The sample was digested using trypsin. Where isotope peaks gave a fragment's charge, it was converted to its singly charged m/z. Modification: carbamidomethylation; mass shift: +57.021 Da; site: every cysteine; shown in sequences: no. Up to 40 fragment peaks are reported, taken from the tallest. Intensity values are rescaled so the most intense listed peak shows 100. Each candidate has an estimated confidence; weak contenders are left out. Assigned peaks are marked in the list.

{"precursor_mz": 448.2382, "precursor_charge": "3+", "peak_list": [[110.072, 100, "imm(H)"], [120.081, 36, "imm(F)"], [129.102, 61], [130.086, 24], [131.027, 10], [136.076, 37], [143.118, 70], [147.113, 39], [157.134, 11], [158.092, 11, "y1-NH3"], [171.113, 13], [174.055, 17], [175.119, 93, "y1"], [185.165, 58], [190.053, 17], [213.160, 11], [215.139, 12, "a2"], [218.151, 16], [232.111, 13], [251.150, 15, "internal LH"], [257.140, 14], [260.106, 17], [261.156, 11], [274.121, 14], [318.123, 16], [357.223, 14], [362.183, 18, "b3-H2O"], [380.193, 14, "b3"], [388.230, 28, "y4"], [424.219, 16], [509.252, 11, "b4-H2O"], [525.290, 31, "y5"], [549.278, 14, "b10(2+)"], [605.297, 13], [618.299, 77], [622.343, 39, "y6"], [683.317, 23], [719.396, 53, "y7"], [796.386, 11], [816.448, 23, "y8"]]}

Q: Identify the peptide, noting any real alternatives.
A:
1. ELHFPPPHAAAR [0.99]

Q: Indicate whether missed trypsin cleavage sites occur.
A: It has none.

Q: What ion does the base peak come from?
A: m/z 110.072 is imm(H): the immonium ion of histidine.